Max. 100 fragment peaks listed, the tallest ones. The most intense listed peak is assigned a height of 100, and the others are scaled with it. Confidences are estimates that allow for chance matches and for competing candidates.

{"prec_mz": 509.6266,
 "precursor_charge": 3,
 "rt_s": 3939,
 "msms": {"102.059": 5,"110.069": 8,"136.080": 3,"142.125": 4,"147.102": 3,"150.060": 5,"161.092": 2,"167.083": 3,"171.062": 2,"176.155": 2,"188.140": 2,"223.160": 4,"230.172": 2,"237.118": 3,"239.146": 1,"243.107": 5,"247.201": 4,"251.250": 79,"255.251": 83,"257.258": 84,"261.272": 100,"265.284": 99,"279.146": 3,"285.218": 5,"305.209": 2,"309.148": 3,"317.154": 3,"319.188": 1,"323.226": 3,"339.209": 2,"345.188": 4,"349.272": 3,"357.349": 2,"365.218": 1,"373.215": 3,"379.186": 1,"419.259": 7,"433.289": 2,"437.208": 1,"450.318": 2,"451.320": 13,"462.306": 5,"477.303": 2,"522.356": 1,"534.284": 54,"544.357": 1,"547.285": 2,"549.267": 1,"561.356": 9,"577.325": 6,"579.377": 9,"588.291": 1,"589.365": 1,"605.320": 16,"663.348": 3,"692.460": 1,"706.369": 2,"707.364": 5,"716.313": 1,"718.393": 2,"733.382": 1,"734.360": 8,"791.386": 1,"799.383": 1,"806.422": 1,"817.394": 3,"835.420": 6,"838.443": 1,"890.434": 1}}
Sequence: [TMTpro]-NDAETLQK[TMTpro]
Match confidence: 99%
Calculated mass: 1525.8597 Da
Mass error: -1.1 ppm
Backbone bonds with an ion: 7 of 7
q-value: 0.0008
Measured neutral mass: 1525.858 Da
Peak annotations: 534.284 b2, 605.320 b3, 451.320 y1, 579.377 y2, 734.360 b4, 419.259 b1, 577.325 a3, 835.420 b5, 817.394 b5-H2O, 706.369 a4, 692.460 y3, 588.291 b3-NH3

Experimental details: The sample was taken from Cricetulus griseus. The sample: run type: fraction series; strain: CHO-K1 GS; material: cells; extract: tryptic peptides, high pH reversed-phase fraction; fraction: fraction 1. Digestion of the proteins employed trypsin. Mass spectrometer: timsTOF Pro.